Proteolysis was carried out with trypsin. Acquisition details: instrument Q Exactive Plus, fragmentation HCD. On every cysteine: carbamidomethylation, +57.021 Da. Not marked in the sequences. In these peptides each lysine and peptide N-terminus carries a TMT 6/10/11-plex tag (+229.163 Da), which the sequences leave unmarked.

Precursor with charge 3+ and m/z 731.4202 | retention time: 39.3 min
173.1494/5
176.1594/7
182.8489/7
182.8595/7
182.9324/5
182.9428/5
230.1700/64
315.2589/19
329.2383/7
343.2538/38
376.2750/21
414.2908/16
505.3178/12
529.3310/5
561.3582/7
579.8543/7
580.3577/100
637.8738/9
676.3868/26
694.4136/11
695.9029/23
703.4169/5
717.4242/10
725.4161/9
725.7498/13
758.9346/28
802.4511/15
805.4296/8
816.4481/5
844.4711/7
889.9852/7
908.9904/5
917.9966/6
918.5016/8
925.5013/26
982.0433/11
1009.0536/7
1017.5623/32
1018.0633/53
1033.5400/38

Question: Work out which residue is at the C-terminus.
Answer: Lysine [K].

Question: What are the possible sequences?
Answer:
1. IAFDEIDKAPEEK (confidence 0.99)

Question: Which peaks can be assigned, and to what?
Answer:
y1	376.2750
y2	505.3178
y5	802.4511
y6^2	580.3577
y7^2	637.8738
y8^2	694.4136
y9^2	758.9346
y10^2	816.4481
y11^2	889.9852
y12^2	925.5013
b1	343.2538
b2	414.2908
b3	561.3582
b4	676.3868
b5	805.4296
b7	1033.5400
b8^2	695.9029
b11^2	844.4711
b12^2	908.9904
a1	315.2589
precursor-H2O^3	725.4161
precursor-NH3^3	725.7498
tag ion	230.1700

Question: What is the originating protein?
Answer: Elongation factor Tu (tuf, A0ABX6NCX7), residues 45 to 57.

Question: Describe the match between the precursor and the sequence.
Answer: The error is +2.0 ppm, given a calculated m/z of 731.4188.

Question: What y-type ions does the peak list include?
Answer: y1, y2, y5, y6, y7, y8, y9, y10, y11 and y12.

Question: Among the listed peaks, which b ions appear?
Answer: b1, b2, b3, b4, b5, b7, b8, b11 and b12.